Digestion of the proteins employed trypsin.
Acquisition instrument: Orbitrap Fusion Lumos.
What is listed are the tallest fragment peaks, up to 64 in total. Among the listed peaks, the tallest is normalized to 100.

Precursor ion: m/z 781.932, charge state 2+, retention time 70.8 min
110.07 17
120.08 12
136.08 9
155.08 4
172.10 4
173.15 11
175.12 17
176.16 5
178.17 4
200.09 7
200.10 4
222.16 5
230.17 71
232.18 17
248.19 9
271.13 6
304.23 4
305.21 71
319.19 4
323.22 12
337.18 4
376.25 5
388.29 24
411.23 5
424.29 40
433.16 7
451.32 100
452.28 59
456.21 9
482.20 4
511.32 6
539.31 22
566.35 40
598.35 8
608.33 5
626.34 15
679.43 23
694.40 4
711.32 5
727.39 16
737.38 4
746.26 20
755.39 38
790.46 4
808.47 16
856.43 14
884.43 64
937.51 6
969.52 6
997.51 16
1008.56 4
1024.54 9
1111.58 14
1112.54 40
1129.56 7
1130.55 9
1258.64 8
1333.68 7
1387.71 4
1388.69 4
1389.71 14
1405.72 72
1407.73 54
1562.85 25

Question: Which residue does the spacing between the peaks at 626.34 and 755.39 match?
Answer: The spacing comes out at 129.05. That corresponds to glutamate (E), residue mass 129.04.

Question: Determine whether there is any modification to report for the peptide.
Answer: Yes. To report: a TMTpro tag on the N-terminus and a TMTpro tag on K8.

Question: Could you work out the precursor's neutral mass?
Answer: The neutral mass is 1561.849 Da, from (m/z − 1.00728) × 2.

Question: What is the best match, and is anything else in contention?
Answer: [TMTpro]-FSSEELDK[TMTpro]
Assignment confidence: 99%

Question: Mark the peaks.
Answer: y1 = 451.32; y2 = 566.35; y3 = 679.43; y4 = 808.47; y5 = 937.51; y6 = 1024.54; y7 = 1111.58; b1 = 452.28; b2 = 539.31; b3 = 626.34; b4 = 755.39; b5 = 884.43; b6 = 997.51; b7 = 1112.54; y4-18 = 790.46; b3-18 = 608.33; b4-18 = 737.38; a1 = 424.29; a2 = 511.32; a3 = 598.35; a4 = 727.39; a5 = 856.43; a6 = 969.52; prec = 1562.85; SSEE internal = 433.16; imm F = 120.08; cleaved tag = 305.21

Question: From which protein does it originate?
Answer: Alpha-2-macroglobulin receptor-associated protein (Lrpap1, P55302), residues 167 to 174.

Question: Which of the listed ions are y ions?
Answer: y1, y2, y3, y4, y5, y6 and y7.

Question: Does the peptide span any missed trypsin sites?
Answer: None.